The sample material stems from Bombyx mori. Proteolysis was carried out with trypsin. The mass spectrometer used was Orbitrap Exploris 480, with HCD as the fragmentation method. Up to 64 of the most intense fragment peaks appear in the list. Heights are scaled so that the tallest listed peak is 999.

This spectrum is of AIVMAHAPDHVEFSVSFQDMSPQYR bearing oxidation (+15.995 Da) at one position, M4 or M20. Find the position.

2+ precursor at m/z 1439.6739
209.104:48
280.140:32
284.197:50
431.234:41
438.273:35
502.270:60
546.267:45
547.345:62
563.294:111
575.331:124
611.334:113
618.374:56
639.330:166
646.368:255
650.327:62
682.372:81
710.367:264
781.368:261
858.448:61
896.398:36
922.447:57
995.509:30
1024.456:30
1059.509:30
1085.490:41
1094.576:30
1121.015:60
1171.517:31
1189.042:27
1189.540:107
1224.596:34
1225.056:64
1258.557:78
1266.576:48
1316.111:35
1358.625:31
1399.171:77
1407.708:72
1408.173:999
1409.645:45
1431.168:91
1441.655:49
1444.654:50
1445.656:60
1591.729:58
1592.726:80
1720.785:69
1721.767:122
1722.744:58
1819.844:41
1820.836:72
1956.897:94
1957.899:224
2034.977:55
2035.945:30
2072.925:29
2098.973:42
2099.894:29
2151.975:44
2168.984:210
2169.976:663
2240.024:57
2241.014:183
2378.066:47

The observation of b7 at 710.367, y6 at 781.368 and y18 at 2168.984 is consistent with M4 and inconsistent with M20. Site assignment: M4 (AIVM[Oxidation]AHAPDHVEFSVSFQDMSPQYR).

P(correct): 0.99
Peak identities: 710.37 (b7), 781.37 (y6), 646.37 (b7-CH4SO), 2168.98 (y18), 639.33 (b6), 575.33 (b6-CH4SO), 611.33 (a6), 563.29 (y4), 1956.90 (y16), 1431.17 (precursor-NH3²⁺), 682.37 (a7), 1592.73 (y13+i), 1258.56 (y10), 1820.84 (y15+i), 1720.79 (y14), 650.33 (y5), 858.45 (b9-CH4SO), 1445.66 (y12+i), 502.27 (b5), 1591.73 (y13), 2240.02 (y19), 922.45 (b9), 284.20 (b3), 1444.65 (y12), 546.27 (y4-NH3), 431.23 (b4), 1819.84 (y15), 896.40 (y7), 438.27 (b5-CH4SO), 280.14 (int(AHA)), 1171.52 (y9), 995.51 (b10-CH4SO), 1059.51 (b10), 1094.58 (b11-CH4SO), 1024.46 (y8), 1189.04 (y20²⁺)